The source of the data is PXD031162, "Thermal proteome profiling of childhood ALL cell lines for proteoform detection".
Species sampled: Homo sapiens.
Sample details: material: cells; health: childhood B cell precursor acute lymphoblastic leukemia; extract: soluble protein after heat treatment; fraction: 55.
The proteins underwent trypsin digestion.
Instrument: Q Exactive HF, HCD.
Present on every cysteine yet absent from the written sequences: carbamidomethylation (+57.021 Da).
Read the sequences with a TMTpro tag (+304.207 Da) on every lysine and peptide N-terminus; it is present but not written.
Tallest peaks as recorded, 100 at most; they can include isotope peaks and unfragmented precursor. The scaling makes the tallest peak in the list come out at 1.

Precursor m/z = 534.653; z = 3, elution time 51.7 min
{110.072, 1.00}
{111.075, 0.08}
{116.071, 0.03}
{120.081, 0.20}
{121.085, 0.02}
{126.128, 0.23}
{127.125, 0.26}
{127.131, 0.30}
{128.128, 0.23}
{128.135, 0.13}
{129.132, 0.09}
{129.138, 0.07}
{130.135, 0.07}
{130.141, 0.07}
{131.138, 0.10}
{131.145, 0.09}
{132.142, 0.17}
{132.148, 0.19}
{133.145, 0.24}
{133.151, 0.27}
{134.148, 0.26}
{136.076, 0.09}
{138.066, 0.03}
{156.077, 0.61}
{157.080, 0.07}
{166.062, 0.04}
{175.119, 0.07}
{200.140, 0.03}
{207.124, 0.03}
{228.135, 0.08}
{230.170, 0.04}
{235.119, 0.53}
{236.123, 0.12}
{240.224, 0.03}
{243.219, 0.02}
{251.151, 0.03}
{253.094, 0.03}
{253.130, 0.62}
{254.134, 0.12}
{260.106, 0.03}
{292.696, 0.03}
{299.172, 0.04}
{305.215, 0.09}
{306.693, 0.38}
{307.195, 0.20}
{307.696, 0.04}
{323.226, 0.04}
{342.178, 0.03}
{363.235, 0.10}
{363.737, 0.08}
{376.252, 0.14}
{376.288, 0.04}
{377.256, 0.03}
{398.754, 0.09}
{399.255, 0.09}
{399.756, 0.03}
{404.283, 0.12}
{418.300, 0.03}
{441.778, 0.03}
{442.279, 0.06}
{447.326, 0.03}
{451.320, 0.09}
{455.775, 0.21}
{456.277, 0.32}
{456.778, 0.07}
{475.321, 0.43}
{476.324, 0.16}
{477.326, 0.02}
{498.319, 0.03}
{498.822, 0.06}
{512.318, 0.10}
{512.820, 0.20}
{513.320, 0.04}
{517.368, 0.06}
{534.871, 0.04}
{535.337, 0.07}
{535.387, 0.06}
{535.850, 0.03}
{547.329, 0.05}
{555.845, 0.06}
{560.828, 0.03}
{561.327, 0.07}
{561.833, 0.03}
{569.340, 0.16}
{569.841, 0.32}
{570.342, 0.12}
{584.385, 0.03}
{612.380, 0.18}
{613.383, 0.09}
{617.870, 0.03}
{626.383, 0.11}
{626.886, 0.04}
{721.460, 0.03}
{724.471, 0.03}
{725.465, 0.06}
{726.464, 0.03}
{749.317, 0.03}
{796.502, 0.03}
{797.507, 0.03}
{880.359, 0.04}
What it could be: {"AVHLANLNLVPH": "99%"}
PTMs: only the fixed ones
Calculated mass: 1600.9374 Da
Matched intensity: 75%
Bonds covered: 10 of 11
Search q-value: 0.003
From protein: Zinc finger protein 592 (ZNF592, Q92610)
Protein positions: 502-513
Protein's organism: Homo sapiens
Measured neutral mass: 1600.937 Da
Peptide ends: one end was not made by the enzyme
Stretches of unproven order: L9-V10
Explained peaks: {"156.077": "y1", "253.130": "y2", "376.252": "b1", "475.321": "b2", "612.380": "b3", "306.693": "b3++", "725.465": "b4", "363.235": "b4++", "796.502": "b5", "398.754": "b5++", "455.775": "b6++", "512.318": "b7++", "569.340": "b8++", "138.066": "y1-H2O", "235.119": "y2-H2O", "560.828": "b8-NH3++", "447.326": "a2", "584.385": "a3", "200.140": "int(NL-CO)", "228.135": "int(NL)", "251.151": "int(HL)", "299.172": "int(LAN)", "342.178": "int(NLN)", "110.072": "imm. H", "305.215": "whole tag", "126.128": "tag reporter", "127.125": "tag reporter", "127.131": "tag reporter", "128.128": "tag reporter", "128.135": "tag reporter", "129.132": "tag reporter", "129.138": "tag reporter", "130.135": "tag reporter", "130.141": "tag reporter", "131.138": "tag reporter", "131.145": "tag reporter", "132.142": "tag reporter", "132.148": "tag reporter", "133.145": "tag reporter", "133.151": "tag reporter", "134.148": "tag reporter", "111.075": "imm. H 13C", "157.080": "y1 13C", "236.123": "y2-H2O 13C", "254.134": "y2 13C", "307.195": "b3++ 13C", "307.696": "b3++ 13C2", "363.737": "b4++ 13C", "377.256": "b1 13C", "399.255": "b5++ 13C", "399.756": "b5++ 13C2", "476.324": "b2 13C", "477.326": "b2 13C2", "613.383": "b3 13C", "726.464": "b4 13C", "797.507": "b5 13C"}